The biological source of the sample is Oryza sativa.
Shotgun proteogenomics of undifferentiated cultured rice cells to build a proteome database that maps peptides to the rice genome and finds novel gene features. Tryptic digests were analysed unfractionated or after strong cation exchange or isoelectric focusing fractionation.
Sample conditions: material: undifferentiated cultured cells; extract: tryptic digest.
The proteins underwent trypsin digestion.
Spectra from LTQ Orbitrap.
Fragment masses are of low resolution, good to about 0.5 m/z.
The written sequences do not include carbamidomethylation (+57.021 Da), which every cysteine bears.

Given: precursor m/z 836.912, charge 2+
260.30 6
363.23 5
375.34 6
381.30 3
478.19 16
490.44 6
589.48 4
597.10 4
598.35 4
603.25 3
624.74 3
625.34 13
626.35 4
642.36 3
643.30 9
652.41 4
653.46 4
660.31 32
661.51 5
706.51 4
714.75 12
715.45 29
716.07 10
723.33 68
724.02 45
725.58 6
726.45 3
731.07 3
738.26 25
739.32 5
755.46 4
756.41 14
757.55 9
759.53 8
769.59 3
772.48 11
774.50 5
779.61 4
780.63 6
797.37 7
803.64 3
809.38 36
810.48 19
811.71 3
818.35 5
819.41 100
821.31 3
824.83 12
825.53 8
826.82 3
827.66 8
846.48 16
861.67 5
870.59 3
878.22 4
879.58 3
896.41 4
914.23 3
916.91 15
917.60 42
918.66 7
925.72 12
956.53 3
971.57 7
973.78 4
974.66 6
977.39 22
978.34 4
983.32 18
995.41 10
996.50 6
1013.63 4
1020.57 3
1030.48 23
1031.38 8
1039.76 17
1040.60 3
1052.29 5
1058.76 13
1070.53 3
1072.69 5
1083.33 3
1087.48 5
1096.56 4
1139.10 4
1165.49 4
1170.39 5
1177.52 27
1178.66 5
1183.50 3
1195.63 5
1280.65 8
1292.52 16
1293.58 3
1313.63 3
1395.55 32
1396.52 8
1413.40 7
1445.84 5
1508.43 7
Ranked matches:
  ENHDFLASVGLDDLK (99%)
Modified residues: none
Matched intensity: 45%
Bonds covered: 13 of 14
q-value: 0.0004
Organism: Oryza sativa
Neutral mass: 1671.809 Da
Peak annotations:
* 917.60 = y9
* 809.38 = b7-H2O
* 1395.55 = b13-H2O
* 660.31 = y6
* 715.45 = y13(2+)
* 1177.52 = y11
* 738.26 = b6-H2O
* 1030.48 = y10
* 810.48 = b7-H2O iso1
* 846.48 = y8
* 1292.52 = y12
* 478.19 = b4-H2O
* 756.41 = b6
* 625.34 = b5-H2O
* 772.48 = y14(2+)
* 995.41 = b9-H2O
* 643.30 = b5
* 757.55 = b6 iso1
* 1280.65 = b12-H2O
* 759.53 = y7
* 1031.38 = y10 iso1
* 918.66 = y9 iso1
* 260.30 = y2
* 375.34 = y3
* 1178.66 = y11 iso1
* 363.23 = b3-H2O
* 661.51 = y6 iso1
* 1165.49 = b11-H2O
* 896.41 = b8-H2O
* 914.23 = b8
* 1293.58 = y12 iso1
* 381.30 = b3
* 1070.53 = b10
* 603.25 = y5
* 642.36 = y6-H2O
* 1183.50 = b11